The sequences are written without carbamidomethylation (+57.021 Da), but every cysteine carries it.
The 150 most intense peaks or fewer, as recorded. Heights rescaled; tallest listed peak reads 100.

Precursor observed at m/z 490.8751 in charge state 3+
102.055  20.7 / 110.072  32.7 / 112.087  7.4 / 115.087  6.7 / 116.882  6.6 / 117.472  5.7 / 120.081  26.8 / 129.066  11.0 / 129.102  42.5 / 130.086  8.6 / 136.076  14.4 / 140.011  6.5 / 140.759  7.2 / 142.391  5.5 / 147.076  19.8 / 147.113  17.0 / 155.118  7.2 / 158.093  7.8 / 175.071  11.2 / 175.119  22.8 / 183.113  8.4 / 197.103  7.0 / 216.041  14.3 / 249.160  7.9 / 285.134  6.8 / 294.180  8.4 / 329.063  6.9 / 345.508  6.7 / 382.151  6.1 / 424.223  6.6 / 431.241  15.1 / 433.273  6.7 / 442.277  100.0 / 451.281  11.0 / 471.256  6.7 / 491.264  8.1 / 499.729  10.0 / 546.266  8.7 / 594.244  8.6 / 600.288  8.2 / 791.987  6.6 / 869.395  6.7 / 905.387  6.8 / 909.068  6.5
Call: unassigned

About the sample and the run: The sample under study is from Homo sapiens. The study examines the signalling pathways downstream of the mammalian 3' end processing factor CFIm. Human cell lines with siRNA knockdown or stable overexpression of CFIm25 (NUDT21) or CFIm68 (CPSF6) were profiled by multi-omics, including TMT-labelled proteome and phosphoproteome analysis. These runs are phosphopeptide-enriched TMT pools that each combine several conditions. Acquisition instrument: Q Exactive HF.